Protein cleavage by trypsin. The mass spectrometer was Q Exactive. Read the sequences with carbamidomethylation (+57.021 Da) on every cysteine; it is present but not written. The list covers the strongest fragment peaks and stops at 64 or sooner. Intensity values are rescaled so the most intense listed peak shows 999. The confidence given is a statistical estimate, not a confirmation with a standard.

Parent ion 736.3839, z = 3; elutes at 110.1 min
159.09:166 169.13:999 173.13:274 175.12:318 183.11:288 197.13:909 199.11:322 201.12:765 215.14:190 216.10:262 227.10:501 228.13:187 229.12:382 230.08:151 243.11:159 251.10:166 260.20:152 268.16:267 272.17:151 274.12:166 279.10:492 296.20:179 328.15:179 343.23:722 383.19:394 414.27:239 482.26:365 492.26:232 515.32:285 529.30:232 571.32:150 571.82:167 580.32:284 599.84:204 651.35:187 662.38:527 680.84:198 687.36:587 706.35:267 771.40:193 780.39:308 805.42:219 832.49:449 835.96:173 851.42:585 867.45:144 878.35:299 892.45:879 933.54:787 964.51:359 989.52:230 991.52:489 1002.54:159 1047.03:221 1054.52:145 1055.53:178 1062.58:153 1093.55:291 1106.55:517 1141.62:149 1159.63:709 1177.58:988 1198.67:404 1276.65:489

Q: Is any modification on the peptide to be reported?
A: None to report.

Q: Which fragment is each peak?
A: y3 343.23, y4 414.27, y5 515.32, y6 662.38, y8 832.49, y9 933.54, y10 1062.58, y11 1159.63, y11++ 580.32, b2 201.12, b5 529.30, b8 771.40, y11-H2O 1141.62, y11-H2O++ 571.32, b2-H2O 183.11, a2 173.13, int GNA 243.11, int APV 268.16, int PET 328.15, y11-H2O++ iso1 571.82

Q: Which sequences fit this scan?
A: VTTNIGNAYNPETGIFTAPVK
Conf.: 99%

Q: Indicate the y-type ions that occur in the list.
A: y3, y4, y5, y6, y8, y9, y10 and y11.